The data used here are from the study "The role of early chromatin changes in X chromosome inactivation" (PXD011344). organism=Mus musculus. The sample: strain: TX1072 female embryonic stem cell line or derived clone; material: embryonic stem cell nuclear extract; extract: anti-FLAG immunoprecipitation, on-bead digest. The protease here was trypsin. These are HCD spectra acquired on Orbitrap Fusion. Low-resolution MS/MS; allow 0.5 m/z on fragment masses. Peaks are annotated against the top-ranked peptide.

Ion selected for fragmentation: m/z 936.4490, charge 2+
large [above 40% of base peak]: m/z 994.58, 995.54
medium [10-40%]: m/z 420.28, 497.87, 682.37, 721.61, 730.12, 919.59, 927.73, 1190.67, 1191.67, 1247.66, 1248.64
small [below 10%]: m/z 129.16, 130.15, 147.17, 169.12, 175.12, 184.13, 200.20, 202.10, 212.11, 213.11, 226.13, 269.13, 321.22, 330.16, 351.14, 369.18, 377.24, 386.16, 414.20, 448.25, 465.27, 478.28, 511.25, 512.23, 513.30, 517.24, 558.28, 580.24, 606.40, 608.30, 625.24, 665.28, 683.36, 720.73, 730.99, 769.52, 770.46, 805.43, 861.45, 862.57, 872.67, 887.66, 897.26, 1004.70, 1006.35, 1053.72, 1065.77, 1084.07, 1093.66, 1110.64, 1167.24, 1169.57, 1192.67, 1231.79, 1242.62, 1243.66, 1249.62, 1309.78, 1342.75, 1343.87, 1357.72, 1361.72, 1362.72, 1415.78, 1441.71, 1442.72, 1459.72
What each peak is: 175.12 -> y_1, 213.11 -> b_2, 377.24 -> y_3, 386.16 -> a_4, 414.20 -> b_4, 478.28 -> y_4, 497.87 -> y_8++, 511.25 -> b_5, 606.40 -> y_5, 608.30 -> b_6-NH3, 625.24 -> b_6, 665.28 -> b_7-NH3, 682.37 -> b_7, 683.36 -> b_7 M+1, 730.12 -> y_13++, 769.52 -> y_6, 770.46 -> y_6 M+1, 861.45 -> b_9-NH3, 862.57 -> b_9-NH3 M+1, 927.73 -> p-H2O++, 994.58 -> y_8, 995.54 -> y_8 M+1, 1093.66 -> y_9, 1190.67 -> y_10, 1247.66 -> y_11, 1361.72 -> y_12, 1441.71 -> y_13-NH3, 1442.72 -> y_13-NH3 M+1
Top candidate: [Gln->pyro-Glu]-QTSNPNGPVPQYQTTTR (99%)
Chemical formula: C79H122N24O29
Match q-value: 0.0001
Source protein: Plakophilin-4 (Pkp4, Q68FH0)
Protein positions: 294-310
Protein's organism: Mus musculus
Stretches of unproven order: Q1-T2, S3-N4, P10-Q11